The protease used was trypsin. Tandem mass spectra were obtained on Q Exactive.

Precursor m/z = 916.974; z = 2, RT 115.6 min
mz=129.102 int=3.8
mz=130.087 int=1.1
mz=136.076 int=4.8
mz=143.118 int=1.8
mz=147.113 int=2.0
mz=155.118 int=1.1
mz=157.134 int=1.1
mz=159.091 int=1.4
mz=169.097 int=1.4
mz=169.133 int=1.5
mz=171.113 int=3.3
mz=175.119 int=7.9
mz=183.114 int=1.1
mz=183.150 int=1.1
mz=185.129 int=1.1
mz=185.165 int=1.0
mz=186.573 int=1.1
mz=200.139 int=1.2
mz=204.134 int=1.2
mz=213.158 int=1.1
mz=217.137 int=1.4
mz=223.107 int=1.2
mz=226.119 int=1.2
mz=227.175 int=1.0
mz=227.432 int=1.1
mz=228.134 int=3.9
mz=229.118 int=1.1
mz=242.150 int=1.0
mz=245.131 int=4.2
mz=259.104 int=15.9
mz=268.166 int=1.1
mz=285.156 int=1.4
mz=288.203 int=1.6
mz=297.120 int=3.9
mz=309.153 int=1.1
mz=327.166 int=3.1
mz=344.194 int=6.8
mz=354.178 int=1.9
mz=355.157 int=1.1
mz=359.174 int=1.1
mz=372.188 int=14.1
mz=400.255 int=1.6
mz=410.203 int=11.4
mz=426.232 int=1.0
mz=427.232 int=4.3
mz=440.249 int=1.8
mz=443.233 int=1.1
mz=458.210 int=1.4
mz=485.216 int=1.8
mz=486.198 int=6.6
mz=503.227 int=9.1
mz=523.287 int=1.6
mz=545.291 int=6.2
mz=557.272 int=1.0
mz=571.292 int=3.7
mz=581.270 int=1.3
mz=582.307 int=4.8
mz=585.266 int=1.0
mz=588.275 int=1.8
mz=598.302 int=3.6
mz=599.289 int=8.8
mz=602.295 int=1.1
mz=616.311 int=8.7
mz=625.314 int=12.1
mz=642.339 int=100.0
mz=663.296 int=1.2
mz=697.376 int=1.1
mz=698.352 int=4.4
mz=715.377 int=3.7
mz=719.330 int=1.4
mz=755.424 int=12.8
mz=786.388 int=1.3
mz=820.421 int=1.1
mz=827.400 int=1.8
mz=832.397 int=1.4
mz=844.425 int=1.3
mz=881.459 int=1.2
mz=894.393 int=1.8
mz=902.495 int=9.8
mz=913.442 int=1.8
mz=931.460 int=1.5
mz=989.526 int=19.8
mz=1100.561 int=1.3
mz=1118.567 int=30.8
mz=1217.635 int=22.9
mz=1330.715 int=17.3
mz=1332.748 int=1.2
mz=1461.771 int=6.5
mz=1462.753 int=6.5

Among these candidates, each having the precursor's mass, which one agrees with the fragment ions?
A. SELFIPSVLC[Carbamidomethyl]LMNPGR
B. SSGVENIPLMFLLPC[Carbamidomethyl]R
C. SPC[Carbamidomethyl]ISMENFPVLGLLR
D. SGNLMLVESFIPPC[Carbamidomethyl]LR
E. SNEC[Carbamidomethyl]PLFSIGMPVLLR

Choose D, SGNLMLVESFIPPC[Carbamidomethyl]LR.

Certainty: almost certain, 99%
Matched peaks: [(175.119, "y1"), (185.165, "internal-LV-28"), (200.139, "internal-NL-28"), (213.158, "internal-LV"), (217.137, "internal-LM-28"), (228.134, "internal-NL"), (229.118, "internal-VE"), (245.131, "internal-LM"), (259.104, "b3"), (285.156, "internal-GNL"), (288.203, "y2"), (344.194, "a4"), (354.178, "b4-18"), (359.174, "internal-NLM"), (372.188, "b4"), (485.216, "b5-18"), (486.198, "b5-17"), (503.227, "b5"), (545.291, "y4"), (598.302, "b6-18"), (599.289, "b6-17"), (616.311, "b6"), (625.314, "y5-17"), (642.339, "y5"), (697.376, "b7-18"), (698.352, "b7-17"), (715.377, "b7"), (755.424, "y6"), (827.400, "b8-17"), (844.425, "b8"), (902.495, "y7"), (913.442, "b9-18"), (931.460, "b9"), (989.526, "y8"), (1100.561, "y9-18"), (1118.567, "y9"), (1217.635, "y10"), (1330.715, "y11"), (1461.771, "y12")]